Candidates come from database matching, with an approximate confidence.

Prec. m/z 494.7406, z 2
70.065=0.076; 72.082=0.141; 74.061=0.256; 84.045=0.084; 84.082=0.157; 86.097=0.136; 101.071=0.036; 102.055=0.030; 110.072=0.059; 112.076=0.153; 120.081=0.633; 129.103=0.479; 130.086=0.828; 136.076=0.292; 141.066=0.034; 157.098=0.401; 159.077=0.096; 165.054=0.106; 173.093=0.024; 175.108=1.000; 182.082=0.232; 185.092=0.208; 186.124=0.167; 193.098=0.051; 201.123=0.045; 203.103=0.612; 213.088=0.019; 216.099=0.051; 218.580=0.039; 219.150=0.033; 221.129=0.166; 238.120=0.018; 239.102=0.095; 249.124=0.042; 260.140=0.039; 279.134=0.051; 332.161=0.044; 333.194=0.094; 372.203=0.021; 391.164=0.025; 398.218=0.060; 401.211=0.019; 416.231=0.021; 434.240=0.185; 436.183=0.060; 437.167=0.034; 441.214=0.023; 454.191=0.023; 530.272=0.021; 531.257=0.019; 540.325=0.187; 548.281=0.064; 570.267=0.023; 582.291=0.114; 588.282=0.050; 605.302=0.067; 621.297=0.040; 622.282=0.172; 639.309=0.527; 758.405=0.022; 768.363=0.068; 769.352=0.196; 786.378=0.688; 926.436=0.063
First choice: TTFGKTNGY
ID confidence: near certain
Chemical formula: C44H65N11O15; Calculated mass: 987.4662 Da; Precursor mass error: +0.5 ppm; Cleavages seen: 6 of 8; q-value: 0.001; Protein match: Receptor-type tyrosine-protein phosphatase eta (PTPRJ, Q12913); Position in protein: 1327-1335; Taxon: Homo sapiens; Observed mass: 987.467 Da; Order not shown by the fragments: T6-N7
What each peak is:
m/z 74.061: a1
m/z 84.082: imm. K-NH3
m/z 120.081: imm. F
m/z 136.076: imm. Y
m/z 175.108: a2
m/z 182.082: y1
m/z 185.092: b2-H2O
m/z 186.124: internal-GK
m/z 203.103: b2
m/z 216.099: internal-TN
m/z 221.129: internal-TF-CO
m/z 239.102: y2
m/z 249.124: internal-TF
m/z 332.161: b3-H2O
m/z 333.194: internal-FGK
m/z 401.211: internal-GKTN
m/z 434.240: internal-TFGK
m/z 436.183: y4-H2O
m/z 437.167: y4-NH3
m/z 454.191: y4
m/z 582.291: y5
m/z 621.297: y6-H2O
m/z 622.282: y6-NH3
m/z 639.309: y6
m/z 768.363: y7-H2O
m/z 769.352: y7-NH3
m/z 786.378: y7

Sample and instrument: Biological source: Homo sapiens. Sample details: extract: MHC class I immunoprecipitated peptides. Protease digestion: not performed. MS used: orbitrap.